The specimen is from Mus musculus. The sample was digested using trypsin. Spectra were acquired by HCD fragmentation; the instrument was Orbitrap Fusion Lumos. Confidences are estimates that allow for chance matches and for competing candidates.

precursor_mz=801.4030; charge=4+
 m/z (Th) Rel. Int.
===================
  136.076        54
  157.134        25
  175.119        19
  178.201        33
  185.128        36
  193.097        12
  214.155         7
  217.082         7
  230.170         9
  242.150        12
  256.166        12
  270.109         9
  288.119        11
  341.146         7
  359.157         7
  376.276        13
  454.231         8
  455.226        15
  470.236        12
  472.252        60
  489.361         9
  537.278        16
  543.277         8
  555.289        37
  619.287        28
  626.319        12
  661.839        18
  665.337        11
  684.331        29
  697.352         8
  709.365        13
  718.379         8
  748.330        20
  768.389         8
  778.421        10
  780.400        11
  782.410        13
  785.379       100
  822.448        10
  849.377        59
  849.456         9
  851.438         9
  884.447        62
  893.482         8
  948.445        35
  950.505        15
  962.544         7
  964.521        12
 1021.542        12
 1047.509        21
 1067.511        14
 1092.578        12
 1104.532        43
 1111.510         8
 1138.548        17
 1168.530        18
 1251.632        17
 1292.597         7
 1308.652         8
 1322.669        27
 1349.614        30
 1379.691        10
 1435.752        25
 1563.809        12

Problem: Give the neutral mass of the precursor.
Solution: The neutral mass is 3201.583 Da, from (m/z − 1.00728) × 4.

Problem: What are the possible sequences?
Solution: LAASEAATAISHQAIQILGGMGYVTEM[Oxidation]PAER
Conf.: firm, 99%

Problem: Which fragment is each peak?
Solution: 175.119 is y1; 472.252 is y4; 619.287 is y5; 748.330 is y6; 849.377 is y7; 948.445 is y8; 1111.510 is y9; 1168.530 is y10; 185.128 is b2; 256.166 is b3; 543.277 is b6; 1251.632 is b13; 626.319 is b13²⁺; 1322.669 is b14; 661.839 is b14²⁺; 1435.752 is b15; 718.379 is b15²⁺; 1563.809 is b16; 782.410 is b16²⁺; 455.226 is y4-NH3; 555.289 is y5-CH4SO; 684.331 is y6-CH4SO; 785.379 is y7-CH4SO; 884.447 is y8-CH4SO; 1047.509 is y9-CH4SO; 1104.532 is y10-CH4SO; 1292.597 is y12-CH4SO; 1349.614 is y13-CH4SO; 454.231 is b5-H2O; 697.352 is b8-H2O; 768.389 is b9-H2O; 157.134 is a2; 214.155 is internal-IQ-CO; 217.082 is internal-SE; 242.150 is internal-IQ; 270.109 is internal-ASE-H2O; 288.119 is internal-ASE; 359.157 is internal-AASE; 136.076 is imm Y